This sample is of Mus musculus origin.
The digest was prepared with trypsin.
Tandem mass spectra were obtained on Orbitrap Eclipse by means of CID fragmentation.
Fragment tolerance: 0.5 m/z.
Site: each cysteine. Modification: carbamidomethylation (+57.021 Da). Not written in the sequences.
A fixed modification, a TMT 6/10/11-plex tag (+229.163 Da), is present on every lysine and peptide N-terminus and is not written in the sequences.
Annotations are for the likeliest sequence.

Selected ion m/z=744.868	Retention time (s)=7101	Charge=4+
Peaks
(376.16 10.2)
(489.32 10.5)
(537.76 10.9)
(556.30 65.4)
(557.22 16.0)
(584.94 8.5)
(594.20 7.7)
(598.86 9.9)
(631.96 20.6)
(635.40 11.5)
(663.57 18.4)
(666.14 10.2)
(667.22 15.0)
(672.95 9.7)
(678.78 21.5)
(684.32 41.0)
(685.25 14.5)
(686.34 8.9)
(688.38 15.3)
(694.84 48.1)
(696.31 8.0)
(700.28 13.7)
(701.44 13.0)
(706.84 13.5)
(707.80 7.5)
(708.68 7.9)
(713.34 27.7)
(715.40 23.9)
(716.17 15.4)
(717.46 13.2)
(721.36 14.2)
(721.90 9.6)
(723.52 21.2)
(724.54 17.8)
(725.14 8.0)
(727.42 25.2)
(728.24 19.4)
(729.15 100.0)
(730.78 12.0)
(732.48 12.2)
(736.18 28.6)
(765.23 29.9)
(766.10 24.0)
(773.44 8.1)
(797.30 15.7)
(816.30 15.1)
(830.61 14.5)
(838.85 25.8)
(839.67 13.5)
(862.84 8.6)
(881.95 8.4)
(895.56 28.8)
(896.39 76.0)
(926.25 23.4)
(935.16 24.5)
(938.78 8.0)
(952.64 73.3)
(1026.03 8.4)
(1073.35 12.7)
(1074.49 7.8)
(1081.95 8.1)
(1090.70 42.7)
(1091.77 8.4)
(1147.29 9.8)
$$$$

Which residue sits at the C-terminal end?
Residue: arginine (R).

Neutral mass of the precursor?
2975.443 Da. Working: subtract the proton mass 1.00728 from the m/z, then multiply by 4.

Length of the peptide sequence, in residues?
Its length is 23 residues.

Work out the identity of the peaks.
b14++ (896.39), b15++ (952.64), y4 (556.30), b17++ (1090.70), y5 (684.32), y7 (926.25), y6 (797.30), b6 (816.30), y5-NH3 (667.22), y5 13C (685.25), y8 (1073.35), b9++ (598.86), b18++ (1147.29), b16++ (1026.03), y8 13C (1074.49)

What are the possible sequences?
VVESGDQDHSFVFNIM[+15.9949]EIQPFHR
Match probability: 0.99
Close rivals: none in contention

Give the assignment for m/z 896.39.
m/z 896.39 corresponds to b14++, i.e. the first 14 residues (VVESGDQDHSFVFN), charge 2+.